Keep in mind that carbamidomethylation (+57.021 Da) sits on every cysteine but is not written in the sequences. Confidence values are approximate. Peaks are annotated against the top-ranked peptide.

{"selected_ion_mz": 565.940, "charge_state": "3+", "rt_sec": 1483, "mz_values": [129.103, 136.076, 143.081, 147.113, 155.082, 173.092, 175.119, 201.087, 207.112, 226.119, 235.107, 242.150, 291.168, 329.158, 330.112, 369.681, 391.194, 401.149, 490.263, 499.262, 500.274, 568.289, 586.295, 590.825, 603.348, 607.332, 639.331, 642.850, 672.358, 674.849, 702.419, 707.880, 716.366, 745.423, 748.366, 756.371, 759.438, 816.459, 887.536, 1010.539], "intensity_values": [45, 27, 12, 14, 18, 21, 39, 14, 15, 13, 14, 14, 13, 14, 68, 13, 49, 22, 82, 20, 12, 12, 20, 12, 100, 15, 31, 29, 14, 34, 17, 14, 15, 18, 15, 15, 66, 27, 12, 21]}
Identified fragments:
m/z 175.12: y(1)
m/z 391.19: y(3)
m/z 490.26: y(4)
m/z 603.35: y(5)
m/z 702.42: y(6)
m/z 759.44: y(7)
m/z 887.54: y(8)
m/z 639.33: y(12)^2+
m/z 674.85: y(13)^2+
m/z 748.37: y(14)^2+
m/z 201.09: b(2)
m/z 607.33: y(12)-CH4SO^2+
m/z 642.85: y(13)-CH4SO^2+
m/z 716.37: y(14)-CH4SO^2+
m/z 330.11: b(3)-H2O
m/z 401.15: b(4)-H2O
m/z 173.09: a(2)
Proposed peptide: EAM(+15.99)AM(+15.99)GADKGVLVTDR (99%)
Explained intensity: 61%
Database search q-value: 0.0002
Organism: Anaerostipes caccae
Neutral mass: 1694.798 Da
Residues whose order the peaks leave open: E1-A2, M5-D8, T14-D15

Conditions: Species in the dataset: Anaerostipes caccae and Pseudoramibacter alactolyticus. Enzyme used for proteolysis: trypsin. Peptides were fragmented with HCD and the spectra were recorded on Q Exactive.